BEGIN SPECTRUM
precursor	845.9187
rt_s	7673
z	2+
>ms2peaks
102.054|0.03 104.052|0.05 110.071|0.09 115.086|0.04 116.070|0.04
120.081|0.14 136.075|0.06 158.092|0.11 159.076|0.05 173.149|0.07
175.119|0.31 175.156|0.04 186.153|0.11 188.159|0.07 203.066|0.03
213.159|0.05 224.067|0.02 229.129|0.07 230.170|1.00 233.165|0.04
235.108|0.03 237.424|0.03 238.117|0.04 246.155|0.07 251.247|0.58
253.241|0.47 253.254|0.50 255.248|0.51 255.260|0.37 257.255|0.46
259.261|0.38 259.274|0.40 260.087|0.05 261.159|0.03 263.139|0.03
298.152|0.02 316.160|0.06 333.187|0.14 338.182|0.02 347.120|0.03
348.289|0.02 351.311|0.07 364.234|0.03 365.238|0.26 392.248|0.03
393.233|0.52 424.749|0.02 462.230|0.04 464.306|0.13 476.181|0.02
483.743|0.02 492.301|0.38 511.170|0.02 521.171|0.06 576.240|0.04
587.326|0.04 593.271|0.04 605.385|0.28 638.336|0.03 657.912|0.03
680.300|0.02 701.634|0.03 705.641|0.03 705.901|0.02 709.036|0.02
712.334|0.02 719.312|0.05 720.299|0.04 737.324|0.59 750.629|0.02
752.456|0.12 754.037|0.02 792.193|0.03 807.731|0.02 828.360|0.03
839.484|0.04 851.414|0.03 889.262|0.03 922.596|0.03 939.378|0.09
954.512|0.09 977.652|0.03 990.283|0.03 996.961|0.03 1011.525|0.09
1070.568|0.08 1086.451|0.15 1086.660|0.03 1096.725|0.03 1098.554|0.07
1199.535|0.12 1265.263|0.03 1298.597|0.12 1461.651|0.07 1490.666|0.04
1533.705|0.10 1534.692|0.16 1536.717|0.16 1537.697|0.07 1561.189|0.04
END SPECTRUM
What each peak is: 175.119 -> y_1 +R, 246.155 -> y_2 +A, 333.187 -> y_3 +S, 462.230 -> y_4 +E, 593.271 -> y_5 +M, 680.300 -> y_6 +S, 737.324 -> y_7 +G, 939.378 -> y_9 +SD, 1086.451 -> y_10 +F, 1199.535 -> y_11 +L, 1298.597 -> y_12 +V, 393.233 -> b_1 +[TMT6plex]-Y, 492.301 -> b_2 +V, 605.385 -> b_3 +L, 752.456 -> b_4 +F, 839.484 -> b_5 +S, 954.512 -> b_6 +D, 1011.525 -> b_7 +G, 158.092 -> y_1-NH3, 229.129 -> y_2-NH3, 316.160 -> y_3-NH3, 576.240 -> y_5-NH3, 719.312 -> y_7-H2O, 720.299 -> y_7-NH3, 365.238 -> a_1, 464.306 -> a_2, 260.087 -> internal-SDG, 347.120 -> internal-SDGS, 102.054 -> imm E, 104.052 -> imm M, 120.081 -> imm F, 136.075 -> imm Y, 230.170 -> intact tag
Interpretation: [TMT6plex]-YVLFSDGSMESAR
Probability: 99%
PTMs: a TMT 6/10/11-plex tag on the N-terminus | Chemical formula: C71[13C]4H116N17[15N]O24S | Precursor error: -0.4 ppm | Share of listed intensity explained: 46% | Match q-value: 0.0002 | Taxon: Mytilus galloprovincialis | Stretches of unproven order: none

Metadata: Sample from Mytilus galloprovincialis. Experimental condition: material: oocytes; multiplexed conditions: seawater control, DMSO 1.5 M, ethylene glycol 1.5 M, each cryoprotectant with flash freezing or monitored slow freezing; fraction: 5. The protease here was trypsin. Measurements were performed with LTQ Orbitrap Elite as the instrument.